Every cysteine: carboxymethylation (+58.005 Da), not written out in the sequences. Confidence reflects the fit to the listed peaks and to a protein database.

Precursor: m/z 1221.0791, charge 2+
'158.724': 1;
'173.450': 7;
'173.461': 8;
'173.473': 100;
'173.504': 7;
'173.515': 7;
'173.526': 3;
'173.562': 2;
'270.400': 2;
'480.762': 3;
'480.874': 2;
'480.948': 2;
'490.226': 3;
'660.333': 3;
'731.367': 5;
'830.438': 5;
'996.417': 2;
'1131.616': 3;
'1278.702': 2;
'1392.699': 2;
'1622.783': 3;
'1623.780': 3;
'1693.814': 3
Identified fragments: 830.438 y(8); 731.367 y(7); 1693.814 y(16); 490.226 y(4); 1623.780 y(15)+i; 1131.616 y(11); 660.333 y(6); 1622.783 y(15); 1392.699 y(13)
Peptide call: TASEM(+15.99)VLADDNFSTIVAAVEEGR (prob. 90%)
Mods: oxidation on M5 | Calculated monoisotopic mass: 2440.1428 Da | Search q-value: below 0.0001 | Order not shown by the fragments: T1-L7, N11-F12, S13-I15, A18-V19, E20-R23

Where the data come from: organism=Sus scrofa. Sample details: material: vocal fold; treatment: native (not decellularized). Proteins were digested with trypsin. Spectra were acquired on Orbitrap Fusion.